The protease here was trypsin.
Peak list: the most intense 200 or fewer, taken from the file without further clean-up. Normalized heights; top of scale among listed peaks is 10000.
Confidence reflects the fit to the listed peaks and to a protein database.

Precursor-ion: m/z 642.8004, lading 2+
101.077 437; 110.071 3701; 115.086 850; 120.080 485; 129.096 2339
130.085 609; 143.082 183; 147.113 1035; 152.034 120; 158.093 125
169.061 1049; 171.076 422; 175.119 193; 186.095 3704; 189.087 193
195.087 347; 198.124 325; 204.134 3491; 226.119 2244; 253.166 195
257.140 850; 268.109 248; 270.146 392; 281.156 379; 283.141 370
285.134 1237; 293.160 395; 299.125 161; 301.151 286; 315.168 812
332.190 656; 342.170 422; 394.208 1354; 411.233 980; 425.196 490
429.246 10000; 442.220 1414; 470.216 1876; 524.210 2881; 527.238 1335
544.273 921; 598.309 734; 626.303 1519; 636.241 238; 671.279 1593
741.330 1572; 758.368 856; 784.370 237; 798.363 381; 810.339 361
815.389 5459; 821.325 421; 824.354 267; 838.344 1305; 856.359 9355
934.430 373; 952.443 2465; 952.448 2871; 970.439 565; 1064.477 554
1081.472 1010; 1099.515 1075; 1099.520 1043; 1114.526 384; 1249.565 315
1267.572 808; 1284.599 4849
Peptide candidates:
- GQFHGVDDPQGK [99%]
Modified residues: none; Formula: C55H81N17O19; Calculated monoisotopic mass: 1283.5895 Da; Mass error: -2.5 ppm; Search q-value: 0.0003; Stretches of unproven order: G1-Q2
Fragment assignments: 147.11 y1; 204.13 y2; 332.19 y3; 429.25 y4; 544.27 y5; 758.37 y7; 815.39 y8; 952.45 y9; 1099.52 y10; 470.22 b4; 527.24 b5; 626.30 b6; 741.33 b7; 856.36 b8; 1081.47 b10; 130.09 y1-NH3; 315.17 y3-NH3; 411.23 y4-H2O; 798.36 y8-NH3; 934.43 y9-H2O; 169.06 b2-NH3; 838.34 b8-H2O; 158.09 a2; 442.22 a4; 598.31 a6; 1284.60 p; 195.09 internal-HG; 198.12 internal-PQ-CO; 226.12 internal-PQ; 257.14 internal-FH-CO; 283.14 internal-PQG; 285.13 internal-FH; 110.07 imm. H; 120.08 imm. F